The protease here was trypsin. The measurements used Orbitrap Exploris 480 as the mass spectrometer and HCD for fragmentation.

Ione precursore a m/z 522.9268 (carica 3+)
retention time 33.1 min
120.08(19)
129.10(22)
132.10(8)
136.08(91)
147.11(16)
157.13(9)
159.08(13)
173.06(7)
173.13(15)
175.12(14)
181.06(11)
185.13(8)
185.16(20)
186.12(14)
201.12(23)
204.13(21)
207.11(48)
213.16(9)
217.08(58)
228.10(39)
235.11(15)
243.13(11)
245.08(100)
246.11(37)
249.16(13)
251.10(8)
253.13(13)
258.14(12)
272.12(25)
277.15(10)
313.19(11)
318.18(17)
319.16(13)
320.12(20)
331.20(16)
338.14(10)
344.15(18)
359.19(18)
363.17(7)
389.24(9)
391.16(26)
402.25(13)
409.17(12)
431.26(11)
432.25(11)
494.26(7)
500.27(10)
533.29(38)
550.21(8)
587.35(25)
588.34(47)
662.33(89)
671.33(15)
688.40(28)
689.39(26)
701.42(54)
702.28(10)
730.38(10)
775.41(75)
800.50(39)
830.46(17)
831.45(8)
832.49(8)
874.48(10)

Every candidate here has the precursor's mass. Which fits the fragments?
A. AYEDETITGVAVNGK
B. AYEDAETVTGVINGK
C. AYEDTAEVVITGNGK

B.

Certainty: firm, 99%
Marked peaks: 129.10 y1-H2O+, 136.08 imm(Y), 147.11 y1+, 186.12 y2-H2O+, 204.13 y2+, 207.11 a2+, 235.11 b2+, 258.14 int. VTG, 318.18 y3+, 359.19 int. TVTG, 431.26 y4+, 550.21 b5+, 587.35 y6+, 688.40 y7+
Apparently also in the isolation window: GDVLEMNIR (2+, m/z 523.77): 173.06 b2+, 175.12 y1+, 272.12 b3+, 402.25 y3+, 533.29 y4+, 662.33 y5+, 775.41 y6+, 874.48 y7+